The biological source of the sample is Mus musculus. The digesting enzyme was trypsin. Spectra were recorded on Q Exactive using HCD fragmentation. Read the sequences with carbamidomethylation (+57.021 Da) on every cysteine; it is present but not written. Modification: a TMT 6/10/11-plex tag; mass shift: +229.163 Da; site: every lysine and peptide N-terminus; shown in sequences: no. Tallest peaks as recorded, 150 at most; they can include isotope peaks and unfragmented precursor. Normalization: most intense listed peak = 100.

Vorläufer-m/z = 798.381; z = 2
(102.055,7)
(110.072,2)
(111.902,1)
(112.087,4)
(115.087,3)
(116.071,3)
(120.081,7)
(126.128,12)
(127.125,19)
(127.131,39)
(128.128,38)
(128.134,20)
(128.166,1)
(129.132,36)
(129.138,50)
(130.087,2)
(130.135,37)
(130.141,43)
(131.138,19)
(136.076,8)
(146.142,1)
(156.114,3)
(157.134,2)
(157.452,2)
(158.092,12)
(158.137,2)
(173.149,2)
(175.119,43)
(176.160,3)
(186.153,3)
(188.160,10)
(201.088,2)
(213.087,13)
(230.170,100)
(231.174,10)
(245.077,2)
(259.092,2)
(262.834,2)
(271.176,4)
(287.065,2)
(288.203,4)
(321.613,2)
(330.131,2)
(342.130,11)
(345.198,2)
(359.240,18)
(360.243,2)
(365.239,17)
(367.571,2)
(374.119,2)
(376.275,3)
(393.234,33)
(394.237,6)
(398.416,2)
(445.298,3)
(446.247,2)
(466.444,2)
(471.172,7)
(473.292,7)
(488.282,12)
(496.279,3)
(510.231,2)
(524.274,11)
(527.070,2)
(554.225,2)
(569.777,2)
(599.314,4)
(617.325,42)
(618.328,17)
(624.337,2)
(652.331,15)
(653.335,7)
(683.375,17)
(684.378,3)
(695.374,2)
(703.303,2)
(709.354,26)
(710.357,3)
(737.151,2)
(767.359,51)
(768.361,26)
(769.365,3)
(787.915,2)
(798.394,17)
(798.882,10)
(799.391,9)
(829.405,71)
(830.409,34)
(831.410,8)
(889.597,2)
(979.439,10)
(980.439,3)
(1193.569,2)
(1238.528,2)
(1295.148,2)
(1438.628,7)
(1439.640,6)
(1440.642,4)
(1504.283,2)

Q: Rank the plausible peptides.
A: YMQDPDEEALR, probability 0.99

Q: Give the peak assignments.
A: 102.055 is Imm-E | 112.087 is Imm-R-NH3 | 126.128 is reporter | 127.125 is reporter | 127.131 is reporter | 128.128 is reporter | 128.134 is reporter | 129.132 is reporter | 129.138 is reporter | 130.135 is reporter | 130.141 is reporter | 131.138 is reporter | 136.076 is Imm-Y | 158.092 is y1-NH3 | 175.119 is y1 | 201.088 is internal EA | 213.087 is internal DP | 230.170 is whole tag | 231.174 is whole tag M+1 | 245.077 is internal DE | 259.092 is internal EE | 271.176 is y2-NH3 | 288.203 is y2 | 330.131 is internal EEA | 342.130 is internal PDE | 359.240 is y3 | 360.243 is y3 M+1 | 365.239 is a1 | 374.119 is internal DEE | 393.234 is b1 | 394.237 is b1 M+1 | 471.172 is internal PDEE | 488.282 is y4 | 496.279 is a2 | 524.274 is b2 | 599.314 is y5-H2O | 617.325 is y5 | 618.328 is y5 M+1 | 624.337 is a3 | 652.331 is b3 | 653.335 is b3 M+1 | 767.359 is b4 | 768.361 is b4 M+1 | 769.365 is b4 M+2 | 829.405 is y7 | 830.409 is y7 M+1 | 831.410 is y7 M+2 | 979.439 is b6 | 980.439 is b6 M+1

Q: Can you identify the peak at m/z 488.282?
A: m/z 488.282 = y4; the last 4 residues (EALR), charge 1+.

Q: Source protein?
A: LIM domain-binding protein 3 (Ldb3, Q9JKS4), residues 283 to 293.

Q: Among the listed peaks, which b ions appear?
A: b1, b2, b3, b4 and b6.